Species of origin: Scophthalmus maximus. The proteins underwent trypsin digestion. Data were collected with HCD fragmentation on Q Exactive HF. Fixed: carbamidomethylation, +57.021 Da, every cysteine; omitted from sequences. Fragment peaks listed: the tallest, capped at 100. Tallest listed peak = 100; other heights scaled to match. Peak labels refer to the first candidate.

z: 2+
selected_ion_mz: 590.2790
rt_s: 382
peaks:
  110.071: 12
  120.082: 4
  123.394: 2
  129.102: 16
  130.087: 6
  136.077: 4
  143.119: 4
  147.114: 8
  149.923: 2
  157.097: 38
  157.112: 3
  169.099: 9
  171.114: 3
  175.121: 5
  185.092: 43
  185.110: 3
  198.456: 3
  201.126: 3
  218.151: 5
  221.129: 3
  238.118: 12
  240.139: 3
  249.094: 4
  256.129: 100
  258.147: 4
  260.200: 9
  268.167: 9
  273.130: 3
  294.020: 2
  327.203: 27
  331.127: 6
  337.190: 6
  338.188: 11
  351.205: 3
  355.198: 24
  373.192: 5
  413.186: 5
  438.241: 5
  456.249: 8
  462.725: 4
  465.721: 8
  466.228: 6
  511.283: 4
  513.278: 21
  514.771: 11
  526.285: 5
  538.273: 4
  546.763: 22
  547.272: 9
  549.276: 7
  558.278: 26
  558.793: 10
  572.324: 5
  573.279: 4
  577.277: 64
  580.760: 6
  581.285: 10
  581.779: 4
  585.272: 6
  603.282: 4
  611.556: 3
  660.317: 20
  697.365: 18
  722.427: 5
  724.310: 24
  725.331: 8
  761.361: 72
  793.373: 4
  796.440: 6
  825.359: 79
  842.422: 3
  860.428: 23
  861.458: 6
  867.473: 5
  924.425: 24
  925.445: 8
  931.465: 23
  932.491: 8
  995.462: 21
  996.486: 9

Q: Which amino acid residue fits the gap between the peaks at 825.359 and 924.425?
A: The match is valine (V): gap 99.066, residue mass 99.068.

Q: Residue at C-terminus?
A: R, arginine.

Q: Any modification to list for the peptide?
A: Yes, namely oxidation on M6 and oxidation on M9.

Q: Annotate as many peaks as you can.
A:
mz,ion
175.12,y1
577.28,y5
724.31,y6
825.36,y7
413.19,y7^2
924.43,y8
995.46,y9
546.76,y10^2
185.09,b2
256.13,b3
355.20,b4
456.25,b5
603.28,b6
513.28,y5-CH4SO
660.32,y6-CH4SO
761.36,y7-CH4SO
860.43,y8-CH4SO
931.47,y9-CH4SO
238.12,b3-H2O
337.19,b4-H2O
438.24,b5-H2O
585.27,b6-H2O
157.10,a2
327.20,a4
558.28,parent-CH4SO^2
143.12,int. AV-CO
169.10,int. PA
171.11,int. AV
268.17,int. PAV

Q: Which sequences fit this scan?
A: SPAVTM(+15.99)PTM(+15.99)GR
ID confidence: 99%